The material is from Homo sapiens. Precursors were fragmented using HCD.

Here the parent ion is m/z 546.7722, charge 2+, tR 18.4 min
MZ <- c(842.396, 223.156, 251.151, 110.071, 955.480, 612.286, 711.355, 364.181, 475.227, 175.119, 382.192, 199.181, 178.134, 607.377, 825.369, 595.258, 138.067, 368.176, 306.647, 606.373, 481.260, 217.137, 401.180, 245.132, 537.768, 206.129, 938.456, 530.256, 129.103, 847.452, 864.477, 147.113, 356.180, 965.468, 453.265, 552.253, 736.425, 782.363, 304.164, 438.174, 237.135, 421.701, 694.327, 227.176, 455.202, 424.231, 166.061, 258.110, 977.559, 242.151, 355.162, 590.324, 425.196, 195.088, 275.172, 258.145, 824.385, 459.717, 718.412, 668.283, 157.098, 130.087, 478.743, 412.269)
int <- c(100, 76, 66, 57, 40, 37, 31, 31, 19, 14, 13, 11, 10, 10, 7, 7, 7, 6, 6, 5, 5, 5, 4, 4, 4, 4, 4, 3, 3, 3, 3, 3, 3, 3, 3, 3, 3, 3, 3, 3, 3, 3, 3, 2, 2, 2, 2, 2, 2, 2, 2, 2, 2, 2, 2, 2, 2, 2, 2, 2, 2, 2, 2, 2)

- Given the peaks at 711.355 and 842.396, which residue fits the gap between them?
  Subtraction gives 131.041, which matches the residue mass of methionine (M) (131.040).

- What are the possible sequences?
  HLMVHGNER, near certain

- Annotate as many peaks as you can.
  y(1) 175.119 | y(2) 304.164 | y(4) 475.227 | y(5) 612.286 | y(5)²⁺ 306.647 | y(6) 711.355 | y(6)²⁺ 356.180 | y(7) 842.396 | y(7)²⁺ 421.701 | y(8) 955.480 | b(2) 251.151 | b(3) 382.192 | b(4) 481.260 | b(8)²⁺ 459.717 | y(3)-NH3 401.180 | y(5)-NH3 595.258 | y(6)-NH3 694.327 | y(7)-H2O 824.385 | y(7)-NH3 825.369 | y(8)-NH3 938.456 | b(3)-H2O 364.181 | a(2) 223.156 | a(4) 453.265 | p-H2O²⁺ 537.768 | internal HG 195.088 | internal LM-CO 217.137 | internal VH 237.135 | internal LM 245.132 | internal MVH 368.176 | internal MVHG 425.196 | internal HGNE 438.174 | H immonium 110.071

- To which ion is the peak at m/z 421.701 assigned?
  m/z 421.701, ion y(7)²⁺, the last 7 residues (MVHGNER), charge 2+.

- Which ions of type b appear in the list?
  b2, b3, b4 and b8.

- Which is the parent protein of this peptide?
  Clathrin coat assembly protein AP180 (SNAP91, O60641), residues 84 to 92.

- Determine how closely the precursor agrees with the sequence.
  Compared with the calculated m/z (546.7720), the error amounts to +0.4 ppm.